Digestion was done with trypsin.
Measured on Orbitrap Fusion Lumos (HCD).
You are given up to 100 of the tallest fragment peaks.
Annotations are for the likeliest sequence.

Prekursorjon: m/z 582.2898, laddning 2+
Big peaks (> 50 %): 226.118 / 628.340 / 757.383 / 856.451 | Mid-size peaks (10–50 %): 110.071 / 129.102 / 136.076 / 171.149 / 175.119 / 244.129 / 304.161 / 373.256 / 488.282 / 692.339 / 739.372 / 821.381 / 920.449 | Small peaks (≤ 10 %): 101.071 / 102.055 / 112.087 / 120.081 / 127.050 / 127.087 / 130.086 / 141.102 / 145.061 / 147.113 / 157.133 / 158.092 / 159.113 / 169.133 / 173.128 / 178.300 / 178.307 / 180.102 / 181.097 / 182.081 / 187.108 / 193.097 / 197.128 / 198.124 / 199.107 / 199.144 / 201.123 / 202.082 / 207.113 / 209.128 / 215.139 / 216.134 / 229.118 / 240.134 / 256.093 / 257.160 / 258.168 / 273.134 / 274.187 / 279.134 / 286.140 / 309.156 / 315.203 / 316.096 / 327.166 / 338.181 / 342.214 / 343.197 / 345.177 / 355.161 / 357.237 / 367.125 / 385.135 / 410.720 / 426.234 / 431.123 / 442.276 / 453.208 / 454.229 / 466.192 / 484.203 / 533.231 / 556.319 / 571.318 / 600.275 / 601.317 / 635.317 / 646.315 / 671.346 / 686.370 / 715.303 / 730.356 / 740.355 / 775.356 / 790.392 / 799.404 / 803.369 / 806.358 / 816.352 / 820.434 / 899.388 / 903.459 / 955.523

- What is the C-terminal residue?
  Arginine, i.e. R.

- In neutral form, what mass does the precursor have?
  The expression (m/z − 1.00728) × 2 evaluates to 1162.565 Da.

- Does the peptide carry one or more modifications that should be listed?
  Yes, the peptide carries oxidation on M7.

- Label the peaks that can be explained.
  imm(E) 102.055
imm(R-NH3) 112.087
b2-H2O 127.050
b2 145.061
y1-NH3 158.092
y1 175.119
a3 216.134
b3-H2O 226.118
b3 244.129
y2-NH3 257.160
y2 274.187
internal VEG 286.140
y5-H2O++ 309.156
a4 315.203
b4 343.197
y3 373.256
b5-H2O 454.229
y4 488.282
y5-CH4SO 571.318
y6-CH4SO 628.340
y5 635.317
y6 692.339
y7-CH4SO 757.383
y7-H2O 803.369
y7 821.381
y8-CH4SO 856.451
y8 920.449
y9-CH4SO 955.523

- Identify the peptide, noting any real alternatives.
  GSVVEGM(ox)DVVR, almost certain, 99%

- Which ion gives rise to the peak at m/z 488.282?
  You are looking at y4 at m/z 488.282, which corresponds to the last 4 residues (DVVR), charge 1+.

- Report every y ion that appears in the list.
  y1, y2, y3, y4, y5, y6, y7 and y8.